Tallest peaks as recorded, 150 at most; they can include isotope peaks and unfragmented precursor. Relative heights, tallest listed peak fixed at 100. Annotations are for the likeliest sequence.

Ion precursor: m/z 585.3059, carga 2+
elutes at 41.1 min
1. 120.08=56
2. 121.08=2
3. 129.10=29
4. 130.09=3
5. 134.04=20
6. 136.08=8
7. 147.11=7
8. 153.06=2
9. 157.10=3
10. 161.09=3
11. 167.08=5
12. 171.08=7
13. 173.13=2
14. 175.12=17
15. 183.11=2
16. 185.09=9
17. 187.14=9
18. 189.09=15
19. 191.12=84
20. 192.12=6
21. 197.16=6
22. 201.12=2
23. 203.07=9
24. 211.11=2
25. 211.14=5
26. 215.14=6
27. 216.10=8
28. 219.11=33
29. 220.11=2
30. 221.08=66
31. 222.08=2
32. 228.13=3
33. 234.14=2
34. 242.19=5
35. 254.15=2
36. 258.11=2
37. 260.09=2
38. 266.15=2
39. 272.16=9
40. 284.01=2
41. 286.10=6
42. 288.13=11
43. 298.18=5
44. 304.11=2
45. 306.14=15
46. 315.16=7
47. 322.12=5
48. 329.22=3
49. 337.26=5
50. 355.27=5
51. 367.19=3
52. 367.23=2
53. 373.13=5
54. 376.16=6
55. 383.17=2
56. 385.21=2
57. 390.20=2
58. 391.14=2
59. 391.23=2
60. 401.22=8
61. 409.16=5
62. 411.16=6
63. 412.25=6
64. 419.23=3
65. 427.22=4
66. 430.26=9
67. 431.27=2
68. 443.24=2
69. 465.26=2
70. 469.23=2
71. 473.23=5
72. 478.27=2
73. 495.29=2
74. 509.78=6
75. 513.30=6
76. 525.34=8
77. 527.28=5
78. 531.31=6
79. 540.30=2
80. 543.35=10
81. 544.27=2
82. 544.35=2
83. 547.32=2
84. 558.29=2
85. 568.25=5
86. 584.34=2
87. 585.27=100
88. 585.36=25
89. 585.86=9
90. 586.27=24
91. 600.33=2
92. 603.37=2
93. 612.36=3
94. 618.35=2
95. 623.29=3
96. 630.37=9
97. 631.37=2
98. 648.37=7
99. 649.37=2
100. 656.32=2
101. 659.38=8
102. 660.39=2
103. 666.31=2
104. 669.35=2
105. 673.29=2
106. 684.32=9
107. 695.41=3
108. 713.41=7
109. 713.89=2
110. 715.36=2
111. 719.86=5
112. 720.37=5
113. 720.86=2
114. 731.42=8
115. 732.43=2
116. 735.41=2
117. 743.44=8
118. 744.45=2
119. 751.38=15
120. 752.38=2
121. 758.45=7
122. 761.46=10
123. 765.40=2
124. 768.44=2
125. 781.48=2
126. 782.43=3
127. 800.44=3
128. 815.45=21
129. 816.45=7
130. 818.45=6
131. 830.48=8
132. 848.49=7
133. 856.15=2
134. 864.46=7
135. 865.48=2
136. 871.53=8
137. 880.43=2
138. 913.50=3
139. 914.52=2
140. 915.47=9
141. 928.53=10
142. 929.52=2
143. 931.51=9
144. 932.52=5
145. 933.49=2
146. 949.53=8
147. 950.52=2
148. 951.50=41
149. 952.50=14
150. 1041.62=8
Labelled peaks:
* 120.08 = Imm-F
* 121.08 = Imm-F M+1
* 134.04 = y1
* 161.09 = int(ST-28)
* 171.08 = int(ST-18)
* 173.13 = int(SL-28)
* 183.11 = int(SL-18)
* 187.14 = int(TI-28)
* 189.09 = int(ST)
* 191.12 = a2
* 192.12 = a2 M+1
* 201.12 = int(SL)
* 203.07 = y2-18
* 215.14 = int(TI)
* 219.11 = b2
* 220.11 = b2 M+1
* 221.08 = y2
* 222.08 = y2 M+1
* 242.19 = int(LK)
* 288.13 = b3-18
* 304.11 = y3-18
* 306.14 = b3
* 322.12 = y3
* 329.22 = int(SLK)
* 367.19 = y7-18(2+)
* 391.14 = y4-18
* 391.23 = a4
* 401.22 = b4-18
* 409.16 = y4
* 419.23 = b4
* 430.26 = int(SLKT)
* 431.27 = int(SLKT) M+1
* 509.78 = b10-18(2+)
* 547.32 = b5
* 623.29 = y6
* 630.37 = b6-18
* 648.37 = b6
* 743.44 = b7-18
* 744.45 = b7-18 M+1
* 751.38 = y7
* 752.38 = y7 M+1
* 761.46 = b7
* 830.48 = b8-18
* 848.49 = b8
* 864.46 = y8
* 931.51 = b9-18
* 932.52 = b9-18 M+1
* 933.49 = y9-18
* 949.53 = b9
* 950.52 = b9 M+1
* 951.50 = y9
* 952.50 = y9 M+1
Candidate peptides:
  AFSLKTISTSD	high, 99%
Modifications: none | Chemical formula: C51H84N12O19 | Theoretical neutral mass: 1168.5976 Da | Error: -0.3 ppm | Explained intensity: 49% | Bonds covered: 9 of 10 | From protein: Protein LYRIC (MTDH, Q86UE4) | Residues whose order the peaks leave open: A1-F2

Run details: Material from Homo sapiens was analysed. The peptide ions were fragmented by HCD.